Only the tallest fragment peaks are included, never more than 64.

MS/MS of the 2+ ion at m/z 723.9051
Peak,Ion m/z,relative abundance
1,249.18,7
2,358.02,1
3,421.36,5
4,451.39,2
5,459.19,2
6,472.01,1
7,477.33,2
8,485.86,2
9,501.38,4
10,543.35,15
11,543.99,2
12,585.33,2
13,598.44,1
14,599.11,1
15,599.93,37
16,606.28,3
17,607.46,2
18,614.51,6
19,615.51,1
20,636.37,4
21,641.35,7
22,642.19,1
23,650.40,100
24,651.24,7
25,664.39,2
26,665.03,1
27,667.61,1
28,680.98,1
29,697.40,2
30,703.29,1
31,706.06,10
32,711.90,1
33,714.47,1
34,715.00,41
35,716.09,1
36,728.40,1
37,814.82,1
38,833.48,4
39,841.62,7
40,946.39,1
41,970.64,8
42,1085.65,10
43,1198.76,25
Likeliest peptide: (+304.21)-PVINIEDLTE, 0.99
Modified residues: a TMTpro tag on the N-terminus
Precursor mass error: +1.3 ppm
Backbone bonds with an ion: 6 of 9
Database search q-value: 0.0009
Protein match: Guanine nucleotide-binding protein G(T) subunit gamma-T1 (Gngt1, Q61012)
Protein positions: 2-11
Neutral mass: 1445.796 Da
Order taken from the database: P1-V2, N4-I5, T9-E10
Assigned peaks:
249.18,y2
606.28,y5
833.48,y7
501.38,b2
614.51,b3
841.62,b5
970.64,b6
1085.65,b7
1198.76,b8
459.19,y4-H2O
715.00,precursor-H2O(2+)
607.46,y5 13C
615.51,b3 13C

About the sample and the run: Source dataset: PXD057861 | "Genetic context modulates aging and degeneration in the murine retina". Sample from Mus musculus. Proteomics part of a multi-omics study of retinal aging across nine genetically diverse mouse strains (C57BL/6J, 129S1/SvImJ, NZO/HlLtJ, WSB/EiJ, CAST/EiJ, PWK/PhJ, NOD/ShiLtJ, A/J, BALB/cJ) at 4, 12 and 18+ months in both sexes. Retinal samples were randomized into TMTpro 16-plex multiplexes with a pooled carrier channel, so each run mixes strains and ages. Experimental condition: material: retina; mixed conditions: nine mouse strains at 4, 12 and 18 months, both sexes, plus pooled carrier channel. For digestion, trypsin was used. MS2 spectra: CID, acquired on Orbitrap Eclipse. The fragment scans are low resolution (about ±0.5 m/z).